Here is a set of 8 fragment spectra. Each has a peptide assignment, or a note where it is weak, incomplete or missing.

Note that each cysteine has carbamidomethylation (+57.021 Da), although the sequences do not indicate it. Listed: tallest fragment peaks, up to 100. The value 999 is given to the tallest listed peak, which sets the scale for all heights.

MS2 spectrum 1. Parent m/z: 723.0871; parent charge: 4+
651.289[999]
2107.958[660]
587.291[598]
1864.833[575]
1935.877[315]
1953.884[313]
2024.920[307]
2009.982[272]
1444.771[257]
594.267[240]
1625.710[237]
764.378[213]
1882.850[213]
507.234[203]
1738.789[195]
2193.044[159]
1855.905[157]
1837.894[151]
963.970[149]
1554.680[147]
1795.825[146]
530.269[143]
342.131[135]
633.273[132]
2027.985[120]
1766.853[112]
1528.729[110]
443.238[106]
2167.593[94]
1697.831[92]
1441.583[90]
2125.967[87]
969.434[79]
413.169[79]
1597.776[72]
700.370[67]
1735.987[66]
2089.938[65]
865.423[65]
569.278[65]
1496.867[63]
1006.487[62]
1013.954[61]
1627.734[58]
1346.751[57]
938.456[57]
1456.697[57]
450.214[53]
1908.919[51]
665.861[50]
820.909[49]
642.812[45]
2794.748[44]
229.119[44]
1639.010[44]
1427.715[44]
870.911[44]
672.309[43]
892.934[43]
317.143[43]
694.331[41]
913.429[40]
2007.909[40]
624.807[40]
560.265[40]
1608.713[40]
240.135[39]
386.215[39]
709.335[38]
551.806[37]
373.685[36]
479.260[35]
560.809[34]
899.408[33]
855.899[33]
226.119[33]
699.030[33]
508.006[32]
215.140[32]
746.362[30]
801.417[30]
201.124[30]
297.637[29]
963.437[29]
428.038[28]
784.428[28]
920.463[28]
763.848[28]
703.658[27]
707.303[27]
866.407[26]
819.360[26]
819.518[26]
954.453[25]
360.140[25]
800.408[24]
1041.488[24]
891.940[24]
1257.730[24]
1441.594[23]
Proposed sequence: LDDS(+79.97)PRGPGQGSGHLAIGSAATLGSGGM(+15.99)AR
Confidence in the match: high
Alternatives: LDDSPRGPGQGS(+79.97)GHLAIGSAATLGSGGM(+15.99)AR (very low)
Formula: C114H190N39O45PS
Precursor error: -1.5 ppm
Explained intensity: 69%
Backbone bonds with an ion: 14 of 29
Labelled peaks for the leading candidate: [(201.124, "a2"), (215.140, "TL internal"), (229.119, "b2"), (297.637, "y6^2+"), (317.143, "y7-18^2+"), (373.685, "y8-18^2+"), (386.215, "y4-64"), (413.169, "b4-98"), (443.238, "y5-64"), (450.214, "y4"), (507.234, "y5"), (530.269, "y6-64"), (587.291, "y7-64"), (594.267, "y6"), (633.273, "y7-18"), (651.289, "y7"), (672.309, "b14-98^2+"), (700.370, "y8-64"), (709.335, "b22^3+"), (746.362, "y8-18"), (764.378, "y8"), (820.909, "b17-98^2+"), (865.423, "y9"), (892.934, "b19-98^2+"), (963.970, "b21-98^2+"), (1441.583, "b14"), (1456.697, "b15-98"), (1554.680, "b15"), (1625.710, "b16"), (1697.831, "b18-98"), (1738.789, "b17"), (1795.825, "b18"), (1855.905, "b20-98"), (1864.833, "b19-18"), (1882.850, "b19"), (1935.877, "b20-18"), (1953.884, "b20"), (2007.909, "b21-17"), (2024.920, "b21"), (2027.985, "b22-98"), (2107.958, "b22-18"), (2125.967, "b22")]

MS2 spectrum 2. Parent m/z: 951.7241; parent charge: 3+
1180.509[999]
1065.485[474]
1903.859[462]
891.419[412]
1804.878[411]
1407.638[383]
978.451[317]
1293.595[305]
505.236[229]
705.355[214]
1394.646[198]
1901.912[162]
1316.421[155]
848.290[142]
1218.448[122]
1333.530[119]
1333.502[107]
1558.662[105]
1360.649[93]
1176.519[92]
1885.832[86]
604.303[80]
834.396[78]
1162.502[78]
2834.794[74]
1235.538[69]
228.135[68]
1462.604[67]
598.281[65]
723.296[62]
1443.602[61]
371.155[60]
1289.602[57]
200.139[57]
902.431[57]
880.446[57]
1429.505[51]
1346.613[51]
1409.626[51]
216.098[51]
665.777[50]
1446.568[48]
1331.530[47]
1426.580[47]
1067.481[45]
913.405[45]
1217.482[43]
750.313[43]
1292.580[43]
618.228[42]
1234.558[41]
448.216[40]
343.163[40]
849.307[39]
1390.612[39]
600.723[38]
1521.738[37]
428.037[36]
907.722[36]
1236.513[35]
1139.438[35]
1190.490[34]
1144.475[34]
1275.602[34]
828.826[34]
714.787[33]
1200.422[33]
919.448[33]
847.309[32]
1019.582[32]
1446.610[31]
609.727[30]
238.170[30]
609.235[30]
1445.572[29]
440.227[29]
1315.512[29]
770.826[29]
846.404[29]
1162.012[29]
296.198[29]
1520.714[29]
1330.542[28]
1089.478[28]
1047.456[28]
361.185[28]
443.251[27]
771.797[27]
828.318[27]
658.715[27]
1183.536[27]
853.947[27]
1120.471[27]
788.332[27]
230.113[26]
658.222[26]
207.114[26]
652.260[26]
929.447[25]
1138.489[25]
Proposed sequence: QTS(+79.97)NRS(+79.97)EPSGEINIDSSGETVGSGER
Confidence in the match: very low
Alternatives: QTS(+79.97)NRSEPS(+79.97)GEINIDSSGETVGSGER (very low); QTSNRS(+79.97)EPS(+79.97)GEINIDSSGETVGSGER (very low)
Labelled peaks for the leading candidate: [(200.139, "IN-28 internal"), (216.098, "y4-17^2+"), (228.135, "IN internal"), (230.113, "b2"), (343.163, "NID internal"), (361.185, "y3"), (371.155, "EPSG internal"), (448.216, "y4"), (505.236, "y5"), (598.281, "PSGEIN internal"), (604.303, "y6"), (658.222, "b11-18^2+"), (658.715, "b11-17^2+"), (705.355, "y7"), (828.826, "b14-17^2+"), (834.396, "y8"), (891.419, "y9"), (978.451, "y10"), (1065.485, "y11"), (1162.502, "y12-18"), (1180.509, "y12"), (1293.595, "y13"), (1316.421, "b11-17"), (1390.612, "y14-17"), (1407.638, "y14"), (1429.505, "b12-17"), (1462.604, "b13-98"), (1520.714, "y15")]

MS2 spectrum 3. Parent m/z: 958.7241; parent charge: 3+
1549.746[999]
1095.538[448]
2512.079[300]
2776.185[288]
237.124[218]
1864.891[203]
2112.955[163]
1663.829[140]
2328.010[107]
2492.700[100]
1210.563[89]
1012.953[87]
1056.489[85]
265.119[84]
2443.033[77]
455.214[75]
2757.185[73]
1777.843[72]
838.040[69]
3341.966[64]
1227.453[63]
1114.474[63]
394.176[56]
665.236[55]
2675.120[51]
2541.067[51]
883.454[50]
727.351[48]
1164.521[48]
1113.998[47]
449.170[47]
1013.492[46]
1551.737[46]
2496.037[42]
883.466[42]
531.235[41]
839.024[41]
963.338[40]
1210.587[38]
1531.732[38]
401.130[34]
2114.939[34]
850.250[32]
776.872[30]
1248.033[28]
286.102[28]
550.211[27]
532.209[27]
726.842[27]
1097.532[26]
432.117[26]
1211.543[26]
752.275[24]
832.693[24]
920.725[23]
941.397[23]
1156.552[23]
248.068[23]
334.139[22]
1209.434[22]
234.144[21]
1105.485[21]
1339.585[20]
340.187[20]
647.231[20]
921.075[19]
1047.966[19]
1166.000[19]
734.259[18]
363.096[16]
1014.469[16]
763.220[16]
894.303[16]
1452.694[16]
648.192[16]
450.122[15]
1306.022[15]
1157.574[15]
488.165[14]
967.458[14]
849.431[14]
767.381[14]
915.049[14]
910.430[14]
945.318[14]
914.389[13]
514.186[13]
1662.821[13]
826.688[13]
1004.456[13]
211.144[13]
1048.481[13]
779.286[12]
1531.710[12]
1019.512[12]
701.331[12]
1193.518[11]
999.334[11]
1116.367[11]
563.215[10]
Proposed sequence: TYS(+79.97)DTDSCSDIPLEDPDRPVHCSK
Confidence in the match: very high
Alternatives: none close
Formula: C114H177N32O49PS2
Precursor error: -0.6 ppm
Explained intensity: 65%
Backbone bonds with an ion: 19 of 23
Labelled peaks: [(211.144, "IP internal"), (234.144, "y2"), (237.124, "a2"), (248.068, "SC internal"), (265.119, "b2"), (334.139, "b3-98"), (340.187, "PLE internal"), (363.096, "DSC internal"), (394.176, "y3"), (432.117, "b3"), (449.170, "b4-98"), (455.214, "PLED internal"), (531.235, "y4"), (550.211, "b5-98"), (648.192, "b5"), (665.236, "b6-98"), (726.842, "y12^2+"), (727.351, "y6"), (752.275, "b7-98"), (763.220, "b6"), (850.250, "b7"), (883.454, "y7"), (999.334, "b9-98"), (1004.456, "y17-17^2+"), (1012.953, "y17^2+"), (1047.966, "y18-17^2+"), (1056.489, "y18^2+"), (1095.538, "y9"), (1105.485, "y19-17^2+"), (1113.998, "y19^2+"), (1164.521, "y20^2+"), (1193.518, "y10-17"), (1210.563, "y10"), (1227.453, "b11-98"), (1339.585, "y11"), (1452.694, "y12"), (1531.732, "y13-18"), (1549.746, "y13"), (1662.821, "y14"), (1777.843, "y15"), (1864.891, "y16"), (2328.010, "y20"), (2443.033, "y21"), (2512.079, "y22-98"), (2675.120, "y23-98")]

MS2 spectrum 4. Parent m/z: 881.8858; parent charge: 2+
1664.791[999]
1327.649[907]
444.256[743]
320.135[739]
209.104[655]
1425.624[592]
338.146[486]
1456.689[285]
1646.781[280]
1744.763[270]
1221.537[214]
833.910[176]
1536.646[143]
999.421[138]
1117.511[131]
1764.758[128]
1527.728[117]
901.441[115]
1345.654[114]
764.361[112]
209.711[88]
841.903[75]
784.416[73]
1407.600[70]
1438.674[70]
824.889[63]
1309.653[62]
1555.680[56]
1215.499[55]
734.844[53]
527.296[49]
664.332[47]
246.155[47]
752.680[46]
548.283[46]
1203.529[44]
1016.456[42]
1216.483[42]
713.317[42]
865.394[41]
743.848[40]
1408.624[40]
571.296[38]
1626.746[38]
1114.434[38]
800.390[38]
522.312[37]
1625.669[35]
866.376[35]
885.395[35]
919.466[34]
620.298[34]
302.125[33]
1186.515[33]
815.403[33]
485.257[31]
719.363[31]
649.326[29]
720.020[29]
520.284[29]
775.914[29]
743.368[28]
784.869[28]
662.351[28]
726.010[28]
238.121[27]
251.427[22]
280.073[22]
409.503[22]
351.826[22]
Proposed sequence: HAEPLTDTGSET(+79.97)PTAR
Confidence in the match: high
Alternatives: none close
Formula: C69H112N21O31P
Precursor error: -0.0 ppm
Explained intensity: 64%
Backbone bonds with an ion: 8 of 15
Labelled peaks: [(209.104, "b2"), (246.155, "y2"), (320.135, "b3-18"), (338.146, "b3"), (444.256, "y4"), (527.296, "y5-98"), (548.283, "b5"), (649.326, "b6"), (664.332, "y13-98^2+"), (713.317, "y13^2+"), (743.368, "y7-98"), (764.361, "b7"), (800.390, "y8-98"), (865.394, "b8"), (901.441, "y9-98"), (999.421, "y9"), (1016.456, "y10-98"), (1114.434, "y10"), (1117.511, "y11-98"), (1215.499, "y11"), (1221.537, "b12-98"), (1327.649, "y13-98"), (1407.600, "y13-18"), (1408.624, "y13-17"), (1425.624, "y13"), (1456.689, "y14-98"), (1527.728, "y15-98"), (1536.646, "y14-18")]

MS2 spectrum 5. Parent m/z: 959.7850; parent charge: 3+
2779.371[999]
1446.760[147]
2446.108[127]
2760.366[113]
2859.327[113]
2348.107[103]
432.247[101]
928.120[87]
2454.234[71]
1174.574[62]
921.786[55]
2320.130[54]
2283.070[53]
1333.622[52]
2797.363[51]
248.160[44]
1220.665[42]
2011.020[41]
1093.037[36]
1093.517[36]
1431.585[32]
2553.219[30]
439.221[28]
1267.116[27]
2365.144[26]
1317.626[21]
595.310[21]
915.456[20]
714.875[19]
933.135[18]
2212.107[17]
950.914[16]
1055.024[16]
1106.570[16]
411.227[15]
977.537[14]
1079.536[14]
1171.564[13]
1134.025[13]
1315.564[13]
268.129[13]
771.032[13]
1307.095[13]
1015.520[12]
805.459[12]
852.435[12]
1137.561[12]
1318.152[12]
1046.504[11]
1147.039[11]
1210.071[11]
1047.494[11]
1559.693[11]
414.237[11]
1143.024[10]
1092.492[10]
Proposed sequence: (-17.03)-QVDLESNPQNRS(+79.97)PESRPSVVYPSTK
Confidence in the match: high
Alternatives: none close
Formula: C119H190N35O46P
Precursor error: -0.4 ppm
Explained intensity: 31%
Backbone bonds with an ion: 8 of 24
Labelled peaks: [(248.160, "y2"), (411.227, "a4"), (414.237, "y4-18"), (432.247, "y4"), (439.221, "b4"), (595.310, "y5"), (714.875, "y13-18^2+"), (950.914, "b16^2+"), (977.537, "y9"), (1046.504, "y18-17^2+"), (1092.492, "b19^2+"), (1093.037, "b20-98^2+"), (1106.570, "y20-98^2+"), (1147.039, "y20-17^2+"), (1174.574, "b21-98^2+"), (1220.665, "y11"), (1307.095, "b23-17^2+"), (1333.622, "b12-98"), (1431.585, "b12"), (1446.760, "y13"), (2212.107, "y20-98"), (2446.108, "b21"), (2454.234, "y22-98")]

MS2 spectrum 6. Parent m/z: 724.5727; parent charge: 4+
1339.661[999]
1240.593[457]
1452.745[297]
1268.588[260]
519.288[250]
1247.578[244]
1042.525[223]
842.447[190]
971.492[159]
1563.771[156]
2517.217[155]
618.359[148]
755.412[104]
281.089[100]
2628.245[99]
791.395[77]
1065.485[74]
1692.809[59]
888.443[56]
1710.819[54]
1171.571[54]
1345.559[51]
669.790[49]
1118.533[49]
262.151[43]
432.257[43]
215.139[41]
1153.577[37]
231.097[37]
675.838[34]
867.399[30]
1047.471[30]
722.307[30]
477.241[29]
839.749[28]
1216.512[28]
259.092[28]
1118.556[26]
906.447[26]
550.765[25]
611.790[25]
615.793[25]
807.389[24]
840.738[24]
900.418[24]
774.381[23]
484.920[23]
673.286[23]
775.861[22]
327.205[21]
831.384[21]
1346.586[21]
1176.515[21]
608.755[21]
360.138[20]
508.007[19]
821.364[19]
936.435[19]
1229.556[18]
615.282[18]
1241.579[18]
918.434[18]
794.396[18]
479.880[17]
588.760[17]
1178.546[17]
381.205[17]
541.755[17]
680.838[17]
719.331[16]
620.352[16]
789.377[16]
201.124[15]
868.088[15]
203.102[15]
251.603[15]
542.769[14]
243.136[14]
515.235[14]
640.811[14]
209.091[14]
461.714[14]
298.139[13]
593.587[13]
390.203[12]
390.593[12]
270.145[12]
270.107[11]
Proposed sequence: VT(+79.97)PTKESYTEEIVS(+79.97)EAESHVSGISR
Confidence in the match: moderate
Alternatives: VTPTKES(+79.97)YTEEIVS(+79.97)EAESHVSGISR (very low); VTPT(+79.97)KESYTEEIVS(+79.97)EAESHVSGISR (very low)
Labelled peaks for the leading candidate: [(201.124, "IS internal"), (203.102, "TE-28 internal"), (215.139, "EI-28 internal"), (231.097, "TE internal"), (243.136, "EI internal"), (259.092, "EE internal"), (262.151, "y2"), (281.089, "b2"), (327.205, "PTK internal"), (360.138, "b3-18"), (432.257, "y4"), (477.241, "y9-18^2+"), (479.880, "y13^3+"), (519.288, "y5"), (608.755, "b10^2+"), (618.359, "y6"), (669.790, "y12^2+"), (673.286, "b11^2+"), (680.838, "b12-98^2+"), (719.331, "y13^2+"), (755.412, "y7"), (775.861, "y14^2+"), (791.395, "y15-98^2+"), (831.384, "y15-18^2+"), (842.447, "y8"), (888.443, "b8-98"), (906.447, "y17-98^2+"), (971.492, "y9"), (1042.525, "y10"), (1118.533, "b10-98"), (1153.577, "y11-18"), (1171.571, "y11"), (1216.512, "b10"), (1240.593, "y12-98"), (1247.578, "b11-98"), (1268.588, "b23-98^2+"), (1339.661, "y13-98"), (1345.559, "b11"), (1452.745, "y14-98"), (1710.819, "y16-98"), (2517.217, "y23-98")]

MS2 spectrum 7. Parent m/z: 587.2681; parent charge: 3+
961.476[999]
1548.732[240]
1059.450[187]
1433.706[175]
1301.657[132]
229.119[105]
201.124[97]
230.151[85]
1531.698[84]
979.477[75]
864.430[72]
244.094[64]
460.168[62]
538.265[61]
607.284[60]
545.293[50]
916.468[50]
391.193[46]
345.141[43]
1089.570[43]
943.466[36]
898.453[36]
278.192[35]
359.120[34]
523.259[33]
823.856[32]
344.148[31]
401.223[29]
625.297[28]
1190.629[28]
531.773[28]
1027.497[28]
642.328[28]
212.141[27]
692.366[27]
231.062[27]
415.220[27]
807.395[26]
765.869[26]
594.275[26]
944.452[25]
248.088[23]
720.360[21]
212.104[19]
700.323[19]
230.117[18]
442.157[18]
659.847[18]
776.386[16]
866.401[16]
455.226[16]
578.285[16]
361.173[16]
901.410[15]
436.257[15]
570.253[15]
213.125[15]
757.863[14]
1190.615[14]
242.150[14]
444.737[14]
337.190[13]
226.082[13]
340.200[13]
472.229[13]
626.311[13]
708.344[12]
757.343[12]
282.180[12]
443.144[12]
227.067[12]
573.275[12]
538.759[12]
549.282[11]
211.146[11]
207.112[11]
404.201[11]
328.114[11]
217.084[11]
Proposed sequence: LDDQTKPGS(+79.97)LSFSER
Confidence in the match: moderate
Alternatives: LDDQTKPGSLS(+79.97)FSER (very low)
Labelled peaks for the leading candidate: [(201.124, "a2"), (212.141, "TK-18 internal"), (217.084, "SE internal"), (229.119, "b2"), (230.151, "TK internal"), (231.062, "DD internal"), (244.094, "DQ internal"), (344.148, "b3"), (345.141, "DQT internal"), (359.120, "DDQ internal"), (361.173, "y6-17^2+"), (391.193, "y3"), (404.201, "y7-98^2+"), (460.168, "DDQT internal"), (538.265, "y4"), (545.293, "y10-98^2+"), (594.275, "y10^2+"), (607.284, "y5-18"), (625.297, "y5"), (659.847, "y12-98^2+"), (700.323, "y12-17^2+"), (720.360, "y6-18"), (757.343, "y13-18^2+"), (807.395, "y7-98"), (823.856, "y14^2+"), (864.430, "y8-98"), (961.476, "y9-98"), (1059.450, "y9"), (1089.570, "y10-98"), (1190.615, "y11-98"), (1433.706, "y13-98"), (1531.698, "y13"), (1548.732, "y14-98")]

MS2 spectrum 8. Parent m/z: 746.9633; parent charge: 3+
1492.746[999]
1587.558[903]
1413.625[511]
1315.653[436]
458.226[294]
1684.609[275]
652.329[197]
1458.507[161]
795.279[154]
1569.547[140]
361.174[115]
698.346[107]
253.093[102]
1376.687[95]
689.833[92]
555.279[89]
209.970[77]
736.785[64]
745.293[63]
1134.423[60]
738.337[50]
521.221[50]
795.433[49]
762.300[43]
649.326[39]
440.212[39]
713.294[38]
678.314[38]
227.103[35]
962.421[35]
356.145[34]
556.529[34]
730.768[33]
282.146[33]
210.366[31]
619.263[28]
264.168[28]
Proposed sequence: DHM(+15.99)NASAQGHS(+79.97)PEEPPPPSSA
Confidence in the match: moderate
Alternatives: DHM(+15.99)NAS(+79.97)AQGHSPEEPPPPSSA (very low)
Labelled peaks for the leading candidate: [(227.103, "PE internal"), (253.093, "b2"), (282.146, "PPS internal"), (356.145, "PEE internal"), (361.174, "y4"), (440.212, "y5-18"), (458.226, "y5"), (555.279, "y6"), (652.329, "y7"), (745.293, "b14-98^2+"), (1458.507, "b13"), (1569.547, "b14-18"), (1587.558, "b14"), (1684.609, "b15")]

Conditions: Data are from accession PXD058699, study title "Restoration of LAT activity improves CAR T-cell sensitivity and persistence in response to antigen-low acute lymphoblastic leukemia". The material is from Homo sapiens. Protein digestion was performed with trypsin. Run on Q Exactive HF-X. Note that fragments of known charge are reported as if singly charged.